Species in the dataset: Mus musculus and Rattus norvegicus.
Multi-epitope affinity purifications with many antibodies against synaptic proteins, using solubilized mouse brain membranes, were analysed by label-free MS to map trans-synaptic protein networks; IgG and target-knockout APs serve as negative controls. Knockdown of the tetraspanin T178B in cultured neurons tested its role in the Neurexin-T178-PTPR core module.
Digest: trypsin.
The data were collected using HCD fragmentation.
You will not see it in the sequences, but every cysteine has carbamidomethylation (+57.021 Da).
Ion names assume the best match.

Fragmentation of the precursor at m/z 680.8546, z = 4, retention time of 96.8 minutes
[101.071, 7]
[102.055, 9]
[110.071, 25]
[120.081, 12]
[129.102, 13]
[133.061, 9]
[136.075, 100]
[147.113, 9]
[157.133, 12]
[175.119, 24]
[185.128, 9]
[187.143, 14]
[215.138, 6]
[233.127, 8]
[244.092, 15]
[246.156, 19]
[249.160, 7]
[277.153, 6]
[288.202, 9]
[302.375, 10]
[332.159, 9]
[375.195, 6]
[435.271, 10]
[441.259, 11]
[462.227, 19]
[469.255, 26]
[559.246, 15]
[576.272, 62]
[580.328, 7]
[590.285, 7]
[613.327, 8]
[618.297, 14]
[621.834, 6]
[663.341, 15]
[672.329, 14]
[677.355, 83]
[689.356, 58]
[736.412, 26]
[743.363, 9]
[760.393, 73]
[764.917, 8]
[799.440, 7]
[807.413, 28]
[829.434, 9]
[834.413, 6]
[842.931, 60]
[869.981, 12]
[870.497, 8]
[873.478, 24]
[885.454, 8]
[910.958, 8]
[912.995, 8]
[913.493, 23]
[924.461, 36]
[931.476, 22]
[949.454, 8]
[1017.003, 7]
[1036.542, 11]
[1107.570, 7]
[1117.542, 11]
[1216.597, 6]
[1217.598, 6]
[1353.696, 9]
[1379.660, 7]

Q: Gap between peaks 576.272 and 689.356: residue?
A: The peaks are 113.084 apart, matching leucine or isoleucine (L/I) with residue mass 113.084.

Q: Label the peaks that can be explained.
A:
  136.075 imm(Y)
  677.355 b13++
  760.393 y7
  576.272 y5
  842.931 b16++
  689.356 y6
  924.461 b17++
  807.413 b15++
  469.255 b4
  736.412 b7
  110.071 imm(H)
  873.478 y8
  175.119 y1
  246.156 y2
  462.227 y4
  559.246 y5-NH3
  672.329 y6-NH3
  618.297 internal PPHSAQ
  120.081 imm(F)
  157.133 internal LA-CO
  441.259 a4
  1036.542 y9
  1353.696 b13
  743.363 y7-NH3
  185.128 internal LA
  332.159 internal PYA
  102.055 imm(E)
  613.327 b12++
  249.160 internal YL-CO
  1107.570 y10
  101.071 imm(Q)
  375.195 y3
  277.153 internal YL
  834.413 b16-NH3++

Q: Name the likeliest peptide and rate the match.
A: AFLHPAVPPHSAQPYAYLALNSEAR
Est. probability: 99%